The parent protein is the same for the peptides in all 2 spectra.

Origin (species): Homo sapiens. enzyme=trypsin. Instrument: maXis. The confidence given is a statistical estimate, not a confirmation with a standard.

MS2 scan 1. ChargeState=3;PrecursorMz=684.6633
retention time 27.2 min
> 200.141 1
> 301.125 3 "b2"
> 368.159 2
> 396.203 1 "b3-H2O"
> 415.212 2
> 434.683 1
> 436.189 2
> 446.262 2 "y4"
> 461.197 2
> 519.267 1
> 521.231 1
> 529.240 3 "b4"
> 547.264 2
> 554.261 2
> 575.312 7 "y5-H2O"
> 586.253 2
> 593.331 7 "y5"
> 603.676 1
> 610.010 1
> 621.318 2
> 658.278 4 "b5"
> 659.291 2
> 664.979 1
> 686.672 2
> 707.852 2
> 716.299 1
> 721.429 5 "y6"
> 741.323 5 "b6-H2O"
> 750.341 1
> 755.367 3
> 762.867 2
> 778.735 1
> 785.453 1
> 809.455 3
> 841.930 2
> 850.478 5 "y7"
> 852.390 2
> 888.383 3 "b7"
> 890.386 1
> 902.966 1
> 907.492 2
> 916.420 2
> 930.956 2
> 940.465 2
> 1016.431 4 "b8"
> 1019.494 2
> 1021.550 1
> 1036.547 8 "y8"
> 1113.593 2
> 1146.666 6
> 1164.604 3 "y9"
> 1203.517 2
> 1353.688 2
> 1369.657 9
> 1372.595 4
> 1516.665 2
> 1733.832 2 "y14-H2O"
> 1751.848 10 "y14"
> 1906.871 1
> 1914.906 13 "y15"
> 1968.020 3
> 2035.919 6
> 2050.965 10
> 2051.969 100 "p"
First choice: HYLDETEQWEKFGLEK
Confidence: 99%

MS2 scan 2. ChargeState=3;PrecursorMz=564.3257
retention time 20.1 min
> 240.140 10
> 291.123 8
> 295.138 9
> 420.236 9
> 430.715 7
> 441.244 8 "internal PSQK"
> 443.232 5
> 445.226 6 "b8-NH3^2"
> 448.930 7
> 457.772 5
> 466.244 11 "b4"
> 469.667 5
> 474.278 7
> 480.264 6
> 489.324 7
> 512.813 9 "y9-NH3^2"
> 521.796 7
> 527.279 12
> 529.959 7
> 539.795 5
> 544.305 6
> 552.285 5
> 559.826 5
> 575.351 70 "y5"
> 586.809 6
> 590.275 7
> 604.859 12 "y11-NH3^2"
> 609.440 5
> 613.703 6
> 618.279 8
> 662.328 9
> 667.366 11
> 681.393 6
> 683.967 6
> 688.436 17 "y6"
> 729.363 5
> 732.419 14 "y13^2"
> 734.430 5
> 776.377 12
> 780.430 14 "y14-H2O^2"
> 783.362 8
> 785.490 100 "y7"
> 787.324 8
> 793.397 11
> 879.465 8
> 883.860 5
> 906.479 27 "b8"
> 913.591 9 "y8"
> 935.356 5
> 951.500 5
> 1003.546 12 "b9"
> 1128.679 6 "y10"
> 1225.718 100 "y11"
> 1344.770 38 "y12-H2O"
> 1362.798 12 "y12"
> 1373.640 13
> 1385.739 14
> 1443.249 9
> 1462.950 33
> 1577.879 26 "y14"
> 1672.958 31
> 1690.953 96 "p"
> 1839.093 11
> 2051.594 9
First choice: INTHPSQKPLSITVR
Confidence: 99%

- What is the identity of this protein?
  Complement C3 (C3, P01024).